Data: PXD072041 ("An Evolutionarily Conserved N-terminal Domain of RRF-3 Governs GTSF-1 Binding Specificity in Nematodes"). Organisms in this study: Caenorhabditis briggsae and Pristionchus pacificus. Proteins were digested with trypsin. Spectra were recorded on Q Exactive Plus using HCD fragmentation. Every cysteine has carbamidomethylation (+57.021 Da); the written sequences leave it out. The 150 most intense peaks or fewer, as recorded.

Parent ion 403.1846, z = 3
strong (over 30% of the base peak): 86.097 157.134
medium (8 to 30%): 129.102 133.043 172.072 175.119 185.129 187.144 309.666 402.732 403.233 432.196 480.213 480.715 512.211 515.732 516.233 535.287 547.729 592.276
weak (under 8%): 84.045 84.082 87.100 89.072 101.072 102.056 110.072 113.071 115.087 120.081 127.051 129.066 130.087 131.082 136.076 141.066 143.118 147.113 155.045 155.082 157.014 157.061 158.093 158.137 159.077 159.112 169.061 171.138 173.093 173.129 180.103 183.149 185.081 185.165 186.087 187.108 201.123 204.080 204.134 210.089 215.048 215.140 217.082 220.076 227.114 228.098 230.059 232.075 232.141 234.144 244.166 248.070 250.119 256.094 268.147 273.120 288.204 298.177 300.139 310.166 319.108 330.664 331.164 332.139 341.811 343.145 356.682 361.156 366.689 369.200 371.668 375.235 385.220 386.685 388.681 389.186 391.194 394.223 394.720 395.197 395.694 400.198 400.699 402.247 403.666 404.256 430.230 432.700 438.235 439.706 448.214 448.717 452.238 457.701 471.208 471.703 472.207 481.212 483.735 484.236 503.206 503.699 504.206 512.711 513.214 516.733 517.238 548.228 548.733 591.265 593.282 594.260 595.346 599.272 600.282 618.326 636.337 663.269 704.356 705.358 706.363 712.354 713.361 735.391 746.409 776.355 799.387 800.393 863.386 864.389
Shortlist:
- LACSLM[+15.9949]M[+15.9949]HGR: very high
Theoretical neutral mass: 1206.5308 Da; Mass error: +1.0 ppm; Share of listed intensity explained: 52%; Bonds covered: 8 of 9; Order not shown by the fragments: none
What each peak is: 86.097 [imm(L/I)]; 87.100 [imm(L/I) isotope]; 110.072 [imm(H)]; 133.043 [imm(C(cam))]; 157.134 [a2+]; 158.093 [y1-NH3+]; 158.137 [a2+ isotope]; 173.129 [internal SL-CO]; 175.119 [y1+]; 185.129 [b2+]; 201.123 [internal SL]; 204.080 [internal AC-CO]; 220.076 [internal CS-CO]; 230.059 [internal CS-H2O]; 232.075 [internal AC]; 232.141 [y2+]; 248.070 [internal CS]; 300.139 [y5-CH4SO++]; 319.108 [internal ACS]; 332.139 [y5++]; 341.811 [y8+++]; 343.145 [internal CSL-H2O]; 356.682 [y6-CH4SO++]; 361.156 [internal CSL]; 369.200 [y3+]; 388.681 [y6++]; 389.186 [y6++ isotope]; 432.196 [b4+]; 452.238 [y4-CH4SO+]; 480.213 [y8-CH4SO++]; 480.715 [y8-CH4SO++ isotope]; 503.206 [y8-H2O++]; 503.699 [y8-NH3++]; 512.211 [y8++]; 512.711 [y8++ isotope]; 513.214 [y8++ 2nd isotope]; 515.732 [y9-CH4SO++]; 516.233 [y9-CH4SO++ isotope]; 516.733 [y9-CH4SO++ 2nd isotope]; 517.238 [y9-CH4SO++ 3rd isotope]; 547.729 [y9++]; 548.228 [y9++ isotope]; 548.733 [y9++ 2nd isotope]; 599.272 [y5-CH4SO+]; 663.269 [y5+]; 712.354 [y6-CH4SO+]; 713.361 [y6-CH4SO+ isotope]; 776.355 [y6+]; 799.387 [y7-CH4SO+]; 800.393 [y7-CH4SO+ isotope]; 863.386 [y7+]; 864.389 [y7+ isotope]